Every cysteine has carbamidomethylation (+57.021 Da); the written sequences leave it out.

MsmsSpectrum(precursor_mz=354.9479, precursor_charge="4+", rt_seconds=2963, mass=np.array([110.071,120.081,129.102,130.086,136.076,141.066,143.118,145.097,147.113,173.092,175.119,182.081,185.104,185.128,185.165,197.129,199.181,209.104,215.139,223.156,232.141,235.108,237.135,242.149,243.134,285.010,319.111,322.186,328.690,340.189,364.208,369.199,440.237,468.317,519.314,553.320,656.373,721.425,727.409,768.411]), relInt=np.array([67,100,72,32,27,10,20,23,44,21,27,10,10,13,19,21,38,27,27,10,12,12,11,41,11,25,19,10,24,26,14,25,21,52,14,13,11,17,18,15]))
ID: EGLVHISQLAHGR
Match probability: 99%
PTMs: none | Formula: C61H101N21O18 | Explained intensity: 22% | Neutral mass: 1415.762 Da
Peak annotations: [(175.119, "y1 +R"), (232.141, "y2 +G"), (369.199, "y3 +H"), (185.104, "y3++"), (440.237, "y4 +A"), (553.320, "y5 +L"), (768.411, "y7 +SQ"), (340.189, "y9+++ +HI"), (322.186, "int. LAH"), (110.071, "immonium H")]

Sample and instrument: The digest was prepared with trypsin. The fragmentation method was HCD, and the measurements were made on Orbitrap Exploris 480.